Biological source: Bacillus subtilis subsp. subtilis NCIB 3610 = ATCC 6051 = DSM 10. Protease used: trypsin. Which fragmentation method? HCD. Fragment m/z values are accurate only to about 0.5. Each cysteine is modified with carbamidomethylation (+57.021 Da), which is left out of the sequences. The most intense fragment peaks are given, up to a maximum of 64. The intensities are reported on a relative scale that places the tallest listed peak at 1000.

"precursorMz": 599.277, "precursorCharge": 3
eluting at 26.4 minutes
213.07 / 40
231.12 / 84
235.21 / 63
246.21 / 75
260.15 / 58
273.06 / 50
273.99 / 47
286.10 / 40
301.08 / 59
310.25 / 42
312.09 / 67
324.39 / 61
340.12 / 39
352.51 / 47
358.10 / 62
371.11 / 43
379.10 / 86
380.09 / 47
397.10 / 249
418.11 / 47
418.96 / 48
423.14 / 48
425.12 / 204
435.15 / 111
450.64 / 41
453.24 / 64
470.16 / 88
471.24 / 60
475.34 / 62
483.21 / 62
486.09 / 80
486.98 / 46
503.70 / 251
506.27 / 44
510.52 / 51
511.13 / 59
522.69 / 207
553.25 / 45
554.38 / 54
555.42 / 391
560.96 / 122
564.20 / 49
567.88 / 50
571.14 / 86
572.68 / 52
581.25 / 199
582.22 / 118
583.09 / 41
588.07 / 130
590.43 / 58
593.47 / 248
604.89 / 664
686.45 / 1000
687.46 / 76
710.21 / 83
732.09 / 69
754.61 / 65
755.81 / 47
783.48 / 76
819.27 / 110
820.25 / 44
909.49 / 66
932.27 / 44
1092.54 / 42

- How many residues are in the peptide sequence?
  Residues: 15.

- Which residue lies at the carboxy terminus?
  R (arginine).

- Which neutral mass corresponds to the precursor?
  1794.809 Da, the result of (m/z minus 1.00728) times 3.

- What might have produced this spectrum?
  DDGHYVCISTGRPYR - almost certain

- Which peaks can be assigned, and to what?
  b2 231.12, a3 260.15, a4 397.10, b4 425.12, y3 435.15, y8(2+) 475.34, y12(3+) 503.70, y13(3+) 522.69, y9(2+) 555.42, y14(3+) 560.96, b5 588.07, parent-H2O(3+) 593.47, y10(2+) 604.89, y11(2+) 686.45, y13(2+) 783.48